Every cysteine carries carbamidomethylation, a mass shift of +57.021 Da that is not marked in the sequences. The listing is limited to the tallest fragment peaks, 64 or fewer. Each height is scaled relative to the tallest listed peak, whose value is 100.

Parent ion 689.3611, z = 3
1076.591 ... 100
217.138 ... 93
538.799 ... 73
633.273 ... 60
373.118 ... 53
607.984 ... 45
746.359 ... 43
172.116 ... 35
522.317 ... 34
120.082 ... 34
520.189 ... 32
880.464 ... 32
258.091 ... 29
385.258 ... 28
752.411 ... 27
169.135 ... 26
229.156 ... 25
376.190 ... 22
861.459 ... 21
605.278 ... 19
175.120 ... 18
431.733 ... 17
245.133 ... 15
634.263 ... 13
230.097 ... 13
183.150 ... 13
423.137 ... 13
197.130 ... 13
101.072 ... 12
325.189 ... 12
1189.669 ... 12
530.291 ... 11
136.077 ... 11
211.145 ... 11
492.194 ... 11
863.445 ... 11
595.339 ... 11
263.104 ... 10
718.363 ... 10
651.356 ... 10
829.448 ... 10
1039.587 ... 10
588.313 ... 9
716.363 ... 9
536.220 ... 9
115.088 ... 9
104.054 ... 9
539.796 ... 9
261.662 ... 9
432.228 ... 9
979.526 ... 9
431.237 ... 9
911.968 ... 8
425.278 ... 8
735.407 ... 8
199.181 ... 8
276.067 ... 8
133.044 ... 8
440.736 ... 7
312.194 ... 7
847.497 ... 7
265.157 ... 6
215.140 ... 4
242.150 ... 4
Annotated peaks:
  175.120 y1 +R
  385.258 y3 +PI
  522.317 y4 +H
  261.662 y4++
  651.356 y5 +Q(deam)
  752.411 y6 +T
  880.464 y7 +Q
  440.736 y7++
  979.526 y8 +V
  1076.591 y9 +P
  538.799 y9++
  1189.669 y10 +I
  595.339 y10++
  607.984 y15+++
  245.133 b2 +MI
  863.445 y7-NH3
  431.733 y7-H2O++
  432.228 y7-NH3++
  530.291 y9-NH3++
  217.138 a2
  169.135 internal PV-CO
  183.150 internal IP-CO
  197.130 internal PV
  211.145 internal IP
  230.097 internal PC-CO
  258.091 internal PC
  263.104 internal DF
  276.067 internal CD
  325.189 internal PVQ
  373.118 internal PCD
  376.190 internal DFL
  423.137 internal CDF
  520.189 internal PCDF
  536.220 internal CDFL
  633.273 internal PCDFL
  746.359 internal PCDFLI
  101.072 Q immonium
  104.054 M immonium
  120.082 F immonium
  133.044 C(cam) immonium
Sequence: MIPCDFLIPVQTQ(deam)HPIR
Confidence: very strong
PTMs: deamidation on Q13 | Elemental formula: C93H148N24O25S2 | Theoretical neutral mass: 2065.0489 Da | Mass error: +6.1 ppm | Explained intensity: 79% | From protein: Glucose-6-phosphate isomerase (GPI, P06744) | Species: Homo sapiens | Residues the ladder does not order: M1-I2, P3-L7, P15-I16

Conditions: The specimen is from Homo sapiens. Sample conditions: method: Q Exactive, LC-MS/MS. enzyme=trypsin. The fragmentation method was HCD.